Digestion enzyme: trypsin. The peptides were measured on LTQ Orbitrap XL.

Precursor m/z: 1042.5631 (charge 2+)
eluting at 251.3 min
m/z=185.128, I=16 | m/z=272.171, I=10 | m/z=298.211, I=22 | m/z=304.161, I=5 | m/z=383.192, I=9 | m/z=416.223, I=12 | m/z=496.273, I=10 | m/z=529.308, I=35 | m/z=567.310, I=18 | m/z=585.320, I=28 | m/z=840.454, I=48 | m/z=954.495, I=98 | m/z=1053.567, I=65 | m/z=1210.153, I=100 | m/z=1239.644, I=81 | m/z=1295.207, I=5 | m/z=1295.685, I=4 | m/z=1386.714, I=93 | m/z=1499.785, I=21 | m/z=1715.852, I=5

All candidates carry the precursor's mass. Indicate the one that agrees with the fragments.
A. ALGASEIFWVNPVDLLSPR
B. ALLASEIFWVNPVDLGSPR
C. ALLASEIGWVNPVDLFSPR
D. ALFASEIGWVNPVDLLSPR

B, namely ALLASEIFWVNPVDLGSPR. The number of matched b and y ions is 3 for A, 13 for B, 7 for C and 3 for D.

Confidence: near certain
Annotation:
185.128 → b2
272.171 → y2
298.211 → b3
416.223 → y4
529.308 → y5
567.310 → b6-H2O
585.320 → b6
840.454 → y8
954.495 → y9
1053.567 → y10
1239.644 → y11
1386.714 → y12
1499.785 → y13
1715.852 → y15